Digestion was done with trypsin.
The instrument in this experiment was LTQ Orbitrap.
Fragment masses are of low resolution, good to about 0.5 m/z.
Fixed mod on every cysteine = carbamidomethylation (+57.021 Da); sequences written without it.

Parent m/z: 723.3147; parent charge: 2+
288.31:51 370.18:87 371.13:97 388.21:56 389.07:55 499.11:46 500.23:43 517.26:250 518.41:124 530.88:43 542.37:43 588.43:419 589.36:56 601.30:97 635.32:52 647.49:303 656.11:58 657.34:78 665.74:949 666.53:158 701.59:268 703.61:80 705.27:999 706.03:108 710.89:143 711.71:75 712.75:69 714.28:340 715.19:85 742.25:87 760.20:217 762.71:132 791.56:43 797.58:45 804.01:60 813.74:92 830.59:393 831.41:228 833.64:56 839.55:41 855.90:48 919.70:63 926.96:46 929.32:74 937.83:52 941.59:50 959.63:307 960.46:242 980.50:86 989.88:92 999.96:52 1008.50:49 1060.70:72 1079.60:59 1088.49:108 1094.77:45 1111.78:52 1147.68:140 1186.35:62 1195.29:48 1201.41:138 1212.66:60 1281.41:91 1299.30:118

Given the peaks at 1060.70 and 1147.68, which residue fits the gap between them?
They sit 86.98 apart, and that matches serine (S) (residue mass 87.03).

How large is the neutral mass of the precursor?
The calculation (m/z − 1.00728) × 2 returns 1444.615 Da.

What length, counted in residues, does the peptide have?
12 residues.

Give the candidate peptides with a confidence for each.
S(ph)MSTEELAEQLK (confidence 95%)

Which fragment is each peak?
b3-H3PO4	288.31
y3	388.21
y4	517.26
y9(2+)	530.88
y5	588.43
y5 13C	589.36
y6	701.59
prec-H2O(2+)	714.28
y7	830.59
b8	929.32
y8-H2O	941.59
y8	959.63
y9	1060.70
b10-H3PO4	1088.49
y10	1147.68

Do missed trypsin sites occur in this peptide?
Missed cleavages: none.